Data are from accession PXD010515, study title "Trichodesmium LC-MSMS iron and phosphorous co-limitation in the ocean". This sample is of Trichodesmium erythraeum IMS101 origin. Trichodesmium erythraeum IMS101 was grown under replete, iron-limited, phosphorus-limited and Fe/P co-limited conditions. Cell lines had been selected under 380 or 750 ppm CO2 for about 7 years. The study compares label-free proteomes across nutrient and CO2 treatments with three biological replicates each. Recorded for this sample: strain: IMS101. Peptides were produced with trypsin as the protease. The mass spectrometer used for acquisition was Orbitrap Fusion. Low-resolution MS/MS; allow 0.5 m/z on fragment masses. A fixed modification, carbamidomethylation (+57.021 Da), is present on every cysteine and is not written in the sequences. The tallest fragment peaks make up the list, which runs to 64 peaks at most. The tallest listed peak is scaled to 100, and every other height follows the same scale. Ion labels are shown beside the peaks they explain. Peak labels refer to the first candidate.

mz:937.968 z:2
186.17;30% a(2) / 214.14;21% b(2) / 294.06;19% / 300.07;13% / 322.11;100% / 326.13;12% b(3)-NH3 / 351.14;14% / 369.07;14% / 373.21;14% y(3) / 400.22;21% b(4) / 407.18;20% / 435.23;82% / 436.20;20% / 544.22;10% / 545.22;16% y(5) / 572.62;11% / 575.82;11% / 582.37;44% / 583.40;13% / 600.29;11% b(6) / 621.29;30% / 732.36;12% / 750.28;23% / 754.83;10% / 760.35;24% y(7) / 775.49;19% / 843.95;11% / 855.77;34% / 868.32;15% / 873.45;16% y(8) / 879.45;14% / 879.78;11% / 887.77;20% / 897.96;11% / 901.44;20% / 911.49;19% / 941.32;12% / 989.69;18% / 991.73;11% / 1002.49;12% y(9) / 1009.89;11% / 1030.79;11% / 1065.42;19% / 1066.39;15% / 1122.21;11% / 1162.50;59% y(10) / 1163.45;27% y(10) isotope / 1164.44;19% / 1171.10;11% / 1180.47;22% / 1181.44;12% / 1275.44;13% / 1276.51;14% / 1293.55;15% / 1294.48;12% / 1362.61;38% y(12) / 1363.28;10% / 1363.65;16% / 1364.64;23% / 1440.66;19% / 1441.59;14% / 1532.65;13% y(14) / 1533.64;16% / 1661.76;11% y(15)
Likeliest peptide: NVEGISICELSQGDVVR
Assignment confidence: 99%
Monoisotopic mass: 1873.9204 Da
Intensity explained: 26%
Species: Trichodesmium erythraeum
Precursor neutral mass: 1873.921 Da
Order taken from the database: N1-V2, S11-Q12, G13-D14, V15-R17